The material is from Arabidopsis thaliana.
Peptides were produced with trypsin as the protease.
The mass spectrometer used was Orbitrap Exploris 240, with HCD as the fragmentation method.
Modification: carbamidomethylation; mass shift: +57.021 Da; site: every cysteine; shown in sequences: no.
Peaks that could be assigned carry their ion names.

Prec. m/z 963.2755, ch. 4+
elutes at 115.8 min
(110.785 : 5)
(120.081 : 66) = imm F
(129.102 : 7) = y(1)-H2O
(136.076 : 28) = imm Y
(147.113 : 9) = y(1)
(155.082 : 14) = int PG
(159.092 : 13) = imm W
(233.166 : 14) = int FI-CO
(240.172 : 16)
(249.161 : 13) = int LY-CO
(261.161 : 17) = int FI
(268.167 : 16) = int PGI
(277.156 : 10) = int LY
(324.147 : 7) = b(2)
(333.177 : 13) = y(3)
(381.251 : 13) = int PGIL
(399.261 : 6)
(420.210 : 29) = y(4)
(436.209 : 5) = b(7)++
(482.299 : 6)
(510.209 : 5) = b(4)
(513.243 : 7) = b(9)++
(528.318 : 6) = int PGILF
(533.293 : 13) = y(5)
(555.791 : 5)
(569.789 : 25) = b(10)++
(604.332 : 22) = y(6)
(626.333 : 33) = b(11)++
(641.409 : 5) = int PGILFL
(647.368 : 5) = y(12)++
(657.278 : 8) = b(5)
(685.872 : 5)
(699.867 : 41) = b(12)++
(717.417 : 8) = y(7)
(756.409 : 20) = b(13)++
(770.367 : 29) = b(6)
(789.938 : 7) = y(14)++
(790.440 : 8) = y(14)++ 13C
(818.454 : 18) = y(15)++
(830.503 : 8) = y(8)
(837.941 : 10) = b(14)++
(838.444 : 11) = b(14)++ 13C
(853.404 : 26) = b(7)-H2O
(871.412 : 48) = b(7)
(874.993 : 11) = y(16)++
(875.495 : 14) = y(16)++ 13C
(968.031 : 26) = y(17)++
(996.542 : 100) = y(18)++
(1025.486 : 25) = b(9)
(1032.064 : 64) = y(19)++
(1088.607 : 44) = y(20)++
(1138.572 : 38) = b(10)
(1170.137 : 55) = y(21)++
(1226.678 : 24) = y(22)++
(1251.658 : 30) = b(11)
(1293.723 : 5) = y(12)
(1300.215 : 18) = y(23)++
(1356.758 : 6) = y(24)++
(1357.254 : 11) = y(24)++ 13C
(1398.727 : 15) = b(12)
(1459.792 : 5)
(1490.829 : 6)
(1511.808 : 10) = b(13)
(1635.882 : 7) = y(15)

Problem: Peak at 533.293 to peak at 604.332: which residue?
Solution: Between the peaks lies a gap of 71.039, matching alanine (A), for which the residue mass is 71.037.

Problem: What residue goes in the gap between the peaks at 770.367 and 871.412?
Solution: Spacing 101.045 -> threonine (T), residue mass 101.048.

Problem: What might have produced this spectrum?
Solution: HWGEFITPGILFLYIAGWIGWVGRSYLIAISGEK (0.99)

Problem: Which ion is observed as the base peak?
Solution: Peak at m/z 996.542, assigned y(18)++: the last 18 residues (GWIGWVGRSYLIAISGEK), charge 2+.

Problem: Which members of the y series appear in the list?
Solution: y1, y3, y4, y5, y6, y7, y8, y12, y14, y15, y16, y17, y18, y19, y20, y21, y22, y23 and y24.

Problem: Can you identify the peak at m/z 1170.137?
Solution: The signal at m/z 1170.137 is annotated y(21)++: the last 21 residues (YIAGWIGWVGRSYLIAISGEK), charge 2+.